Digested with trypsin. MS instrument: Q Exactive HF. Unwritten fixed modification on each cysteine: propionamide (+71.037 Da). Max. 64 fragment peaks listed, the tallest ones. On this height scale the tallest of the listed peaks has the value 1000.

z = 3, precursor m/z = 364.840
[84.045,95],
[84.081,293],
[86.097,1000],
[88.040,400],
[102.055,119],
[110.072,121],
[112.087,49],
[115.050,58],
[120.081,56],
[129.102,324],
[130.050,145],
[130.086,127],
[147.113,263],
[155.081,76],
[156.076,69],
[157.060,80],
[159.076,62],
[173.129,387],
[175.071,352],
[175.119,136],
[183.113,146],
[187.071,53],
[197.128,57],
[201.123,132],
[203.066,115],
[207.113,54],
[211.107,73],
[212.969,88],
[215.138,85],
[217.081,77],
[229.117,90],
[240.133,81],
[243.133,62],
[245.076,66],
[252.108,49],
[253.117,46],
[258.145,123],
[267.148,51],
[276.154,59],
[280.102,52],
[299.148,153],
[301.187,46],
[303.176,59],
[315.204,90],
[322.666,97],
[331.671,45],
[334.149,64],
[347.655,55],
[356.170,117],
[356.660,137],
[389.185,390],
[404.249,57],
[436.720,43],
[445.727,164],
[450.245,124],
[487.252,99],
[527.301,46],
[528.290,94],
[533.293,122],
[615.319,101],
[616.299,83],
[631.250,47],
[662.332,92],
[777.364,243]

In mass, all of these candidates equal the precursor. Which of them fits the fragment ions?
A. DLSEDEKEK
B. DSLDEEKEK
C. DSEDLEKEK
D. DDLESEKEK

Option B: DSLDEEKEK. Match counts for b and y ions: 8 for A, 11 for B, 7 for C and 5 for D.

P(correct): 99%
Interpreted peaks:
84.05,imm(E-H2O)
84.08,imm(K-NH3)
86.10,imm(L/I)
88.04,a(1)
102.06,imm(E)
129.10,y(1)-H2O
130.09,y(1)-NH3
147.11,y(1)
173.13,SL-CO internal
175.07,a(2)
183.11,SL-H2O internal
201.12,SL internal
203.07,b(2)
217.08,DE-CO internal
229.12,LD internal
245.08,DE internal
258.15,y(2)-H2O
267.15,y(4)++
276.15,y(2)
322.67,y(5)-H2O++
331.67,y(5)++
389.19,y(6)++
404.25,y(3)
436.72,y(7)-H2O++
445.73,y(7)++
533.29,y(4)
662.33,y(5)
777.36,y(6)